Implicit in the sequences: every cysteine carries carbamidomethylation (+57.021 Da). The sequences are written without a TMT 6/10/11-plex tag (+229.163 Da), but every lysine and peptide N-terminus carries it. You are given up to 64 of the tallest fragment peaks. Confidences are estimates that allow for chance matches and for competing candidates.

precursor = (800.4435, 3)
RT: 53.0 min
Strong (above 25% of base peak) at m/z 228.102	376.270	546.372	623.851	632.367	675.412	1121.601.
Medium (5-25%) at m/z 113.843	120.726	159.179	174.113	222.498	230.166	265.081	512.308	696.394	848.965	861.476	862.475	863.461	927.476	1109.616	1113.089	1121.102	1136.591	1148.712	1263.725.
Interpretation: KREIYDQFGEEGLK
Conf.: 0.99
Other possibilities: none
Elemental formula: C100[13C]12H178N23[15N]3O31
Monoisotopic mass: 2398.3465 Da
Precursor mass error: -15.8 ppm
Backbone bonds with an ion: 7 of 13
Measured neutral mass: 2398.309 Da
Order not fixed by the main ion series: K1-Y5, G9-E10, G12-L13
Ions assigned:
230.17	intact tag
376.27	y(1)+
546.37	y(3)+
623.85	b(6)-NH3++
632.37	b(6)++
675.41	y(4)+
696.39	b(7)++
861.48	y(6)+
862.48	y(6)+ 13C
927.48	b(11)++
1136.59	y(8)+
1148.71	b(5)+
1263.73	b(6)+

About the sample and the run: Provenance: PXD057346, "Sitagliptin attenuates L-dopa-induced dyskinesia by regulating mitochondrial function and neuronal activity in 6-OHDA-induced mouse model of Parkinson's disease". organism=Mus musculus. Sample conditions: run type: fraction series; material: striatum; mixed conditions: vehicle + L-dopa and sitagliptin + L-dopa; fraction: fraction 03. The digesting enzyme was trypsin. For these measurements the instrument was Orbitrap Exploris 240 and fragmentation was done by HCD.